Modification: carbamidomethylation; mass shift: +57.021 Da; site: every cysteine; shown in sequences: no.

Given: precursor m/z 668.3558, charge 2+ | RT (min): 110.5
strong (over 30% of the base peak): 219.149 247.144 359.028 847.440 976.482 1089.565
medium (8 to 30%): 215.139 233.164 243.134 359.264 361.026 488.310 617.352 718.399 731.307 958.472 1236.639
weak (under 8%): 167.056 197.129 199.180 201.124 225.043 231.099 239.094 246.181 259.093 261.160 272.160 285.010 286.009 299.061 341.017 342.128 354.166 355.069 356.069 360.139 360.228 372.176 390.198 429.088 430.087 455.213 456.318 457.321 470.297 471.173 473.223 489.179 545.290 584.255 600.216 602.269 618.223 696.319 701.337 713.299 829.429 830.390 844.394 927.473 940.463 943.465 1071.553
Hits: {"VFIEETEELVK": "confident"}
Modified residues: none
Molecular formula: C61H98N12O21
Calculated monoisotopic mass: 1334.6969 Da
Intensity explained: 76%
Bonds covered: 9 of 10
Measured neutral mass: 1334.697 Da
Order not shown by the fragments: V10-K11
Peaks accounted for:
m/z 219.149: a2+
m/z 976.482: y8+
m/z 1089.565: y9+
m/z 247.144: b2+
m/z 847.440: y7+
m/z 718.399: y6+
m/z 233.164: internal-FI-CO
m/z 243.134: internal-IE
m/z 215.139: internal-IE-CO
m/z 1236.639: y10+
m/z 958.472: y8-H2O+
m/z 359.264: y3+
m/z 488.310: y4+
m/z 617.352: y5+
m/z 360.228: b3+
m/z 246.181: y2+
m/z 261.160: internal-FI
m/z 360.139: internal-EET
m/z 829.429: y7-H2O+
m/z 473.223: internal-IEET
m/z 372.176: internal-IEE
m/z 489.179: internal-EETE
m/z 830.390: b7-H2O+
m/z 342.128: internal-EET-H2O
m/z 259.093: internal-EE
m/z 1071.553: y9-H2O+
m/z 470.297: y4-H2O+
m/z 545.290: y9++
m/z 231.099: internal-ET
m/z 354.166: internal-IEE-H2O

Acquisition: The sample is from Aquifex aeolicus. Sample details: strain: VF5; material: cells; medium: SME mineral medium with thiosulfate under H2/CO2; time: late exponential phase; extract: total protein extract (5% SDS), S-Trap digestion. The digest was prepared with trypsin. Fragmentation was carried out by HCD, with Q Exactive as the instrument.